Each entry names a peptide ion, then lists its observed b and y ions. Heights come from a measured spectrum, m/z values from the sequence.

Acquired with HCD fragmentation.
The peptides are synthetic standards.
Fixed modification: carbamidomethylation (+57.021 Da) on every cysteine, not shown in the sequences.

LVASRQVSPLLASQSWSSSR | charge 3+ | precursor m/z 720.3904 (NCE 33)
m/z 175.119 intensidad 16 (y(1))
m/z 213.160 intensidad 27 (b(2))
m/z 262.151 intensidad 4 (y(2))
m/z 284.197 intensidad 7 (b(3))
m/z 349.183 intensidad 16 (y(3))
m/z 419.196 intensidad 3 (y(7)^2+)
m/z 421.248 intensidad 10 (b(8)^2+)
m/z 436.215 intensidad 39 (y(4))
m/z 469.775 intensidad 26 (b(9)^2+)
m/z 526.317 intensidad 14 (b(10)^2+)
m/z 527.330 intensidad 3 (b(5))
m/z 582.859 intensidad 3 (b(11)^2+)
m/z 618.377 intensidad 8 (b(12)^2+)
m/z 622.294 intensidad 64 (y(5))
m/z 655.389 intensidad 8 (b(6))
m/z 703.357 intensidad 4 (y(13)^2+)
m/z 709.326 intensidad 100 (y(6))
m/z 754.457 intensidad 18 (b(7))
m/z 837.385 intensidad 31 (y(7))
m/z 841.489 intensidad 60 (b(8))
m/z 924.417 intensidad 89 (y(8))
m/z 974.006 intensidad 29 (y(18)^2+)
m/z 995.454 intensidad 86 (y(9))
m/z 1051.626 intensidad 67 (b(10))
m/z 1108.538 intensidad 30 (y(10))
m/z 1164.710 intensidad 19 (b(11))
m/z 1221.622 intensidad 4 (y(11))
m/z 1235.747 intensidad 15 (b(12))
m/z 1318.675 intensidad 4 (y(12))
m/z 1322.779 intensidad 4 (b(13))

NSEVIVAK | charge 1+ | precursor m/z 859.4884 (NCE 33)
m/z 147.113 intensidad 7 (y(1))
m/z 202.082 intensidad 32 (b(2))
m/z 218.150 intensidad 12 (y(2))
m/z 317.218 intensidad 29 (y(3))
m/z 331.125 intensidad 43 (b(3))
m/z 430.193 intensidad 100 (b(4))
m/z 430.302 intensidad 25 (y(4))
m/z 529.371 intensidad 7 (y(5))
m/z 543.277 intensidad 43 (b(5))
m/z 642.346 intensidad 17 (b(6))
m/z 658.413 intensidad 3 (y(6))
m/z 713.383 intensidad 5 (b(7))

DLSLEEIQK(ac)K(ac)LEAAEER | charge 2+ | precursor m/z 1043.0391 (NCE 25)
m/z 433.204 intensidad 43 (y(3))
m/z 504.241 intensidad 58 (y(4))
m/z 558.277 intensidad 15 (b(5))
m/z 575.278 intensidad 56 (y(5))
m/z 687.320 intensidad 47 (b(6))
m/z 704.321 intensidad 43 (y(6))
m/z 800.404 intensidad 19 (b(7))
m/z 817.405 intensidad 77 (y(7))
m/z 987.511 intensidad 64 (y(8))
m/z 1098.568 intensidad 18 (b(9))
m/z 1157.616 intensidad 62 (y(9))
m/z 1268.673 intensidad 19 (b(10))
m/z 1285.675 intensidad 100 (y(10))
m/z 1381.757 intensidad 21 (b(11))
m/z 1398.759 intensidad 45 (y(11))
m/z 1527.801 intensidad 17 (y(12))